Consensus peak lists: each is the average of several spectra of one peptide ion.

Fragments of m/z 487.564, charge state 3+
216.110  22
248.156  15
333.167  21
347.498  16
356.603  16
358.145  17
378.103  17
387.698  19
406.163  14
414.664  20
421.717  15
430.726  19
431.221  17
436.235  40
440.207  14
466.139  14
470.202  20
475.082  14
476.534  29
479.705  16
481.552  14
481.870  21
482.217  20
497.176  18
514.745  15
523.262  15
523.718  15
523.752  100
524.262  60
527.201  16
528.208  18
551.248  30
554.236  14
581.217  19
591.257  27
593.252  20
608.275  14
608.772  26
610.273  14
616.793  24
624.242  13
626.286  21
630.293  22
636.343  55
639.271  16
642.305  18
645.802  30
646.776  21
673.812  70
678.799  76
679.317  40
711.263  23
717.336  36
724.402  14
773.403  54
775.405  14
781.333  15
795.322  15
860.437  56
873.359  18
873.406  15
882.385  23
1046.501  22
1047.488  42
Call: NGGWGESHLSSTTK - firm
Modified residues: none; Formula: C61H93N19O23; Calculated mass: 1459.6692 Da; Matched intensity: 39%; Order taken from the database: G5-E6, S11-T12, T13-K14
Fragment assignments: y2 = 248.156, y4 = 436.235, y5 = 523.262, y6 = 636.343, y7 = 773.403, y8 = 860.437, y8^2 = 430.726, y10 = 1046.501, y10^2 = 523.752, y11^2 = 616.793, y13^2 = 673.812, y8-H2O^2 = 421.717, y10-H2O^2 = 514.745, y11-NH3^2 = 608.275, p-H2O^3 = 481.552, internal GGWG = 358.145, y8^2 iso1 = 431.221, y10^2 iso1 = 524.262

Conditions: Taxon: Zea mays. Method used for fragmentation: CID.